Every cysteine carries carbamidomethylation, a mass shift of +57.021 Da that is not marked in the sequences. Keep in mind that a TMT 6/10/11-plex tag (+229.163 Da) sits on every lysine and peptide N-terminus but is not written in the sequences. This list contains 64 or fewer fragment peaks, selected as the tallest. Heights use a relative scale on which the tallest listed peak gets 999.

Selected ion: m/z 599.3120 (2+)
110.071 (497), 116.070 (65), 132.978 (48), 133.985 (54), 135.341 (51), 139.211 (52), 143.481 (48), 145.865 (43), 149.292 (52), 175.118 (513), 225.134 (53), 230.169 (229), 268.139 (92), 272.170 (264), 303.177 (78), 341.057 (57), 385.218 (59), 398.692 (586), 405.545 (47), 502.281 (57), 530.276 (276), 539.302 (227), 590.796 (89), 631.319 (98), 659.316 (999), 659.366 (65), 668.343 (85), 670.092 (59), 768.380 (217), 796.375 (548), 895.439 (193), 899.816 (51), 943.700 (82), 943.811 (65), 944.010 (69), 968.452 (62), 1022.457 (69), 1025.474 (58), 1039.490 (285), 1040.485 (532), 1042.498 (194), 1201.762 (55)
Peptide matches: {"GNEEHVQR": "95%"}
Modifications: only the fixed ones
Chemical formula: C46[13C]4H81N16[15N]O17
Calculated monoisotopic mass: 1196.6101 Da
Mass error: -0.5 ppm
Share of listed intensity explained: 65%
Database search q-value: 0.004
Protein: 14-3-3-like protein (P52908)
Stretches of unproven order: G1-E3
What each peak is: 175.118 [y1]; 303.177 [y2]; 539.302 [y4]; 668.343 [y5]; 530.276 [b3]; 659.316 [b4]; 796.375 [b5]; 398.692 [b5^2]; 895.439 [b6]; 385.218 [y3-NH3]; 502.281 [a3]; 631.319 [a4]; 768.380 [a5]; 590.796 [prec-NH3^2]; 110.071 [imm. H]; 230.169 [intact tag]

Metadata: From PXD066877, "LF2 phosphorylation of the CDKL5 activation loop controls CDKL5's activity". Material from Chlamydomonas reinhardtii was analysed. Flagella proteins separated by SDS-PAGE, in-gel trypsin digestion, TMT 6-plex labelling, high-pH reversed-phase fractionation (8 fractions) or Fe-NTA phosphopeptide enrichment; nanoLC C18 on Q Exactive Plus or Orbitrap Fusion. Recorded for this sample: method: TMT 6-plex, Q Exactive Plus. Digestion: trypsin. Fragmentation was carried out by HCD.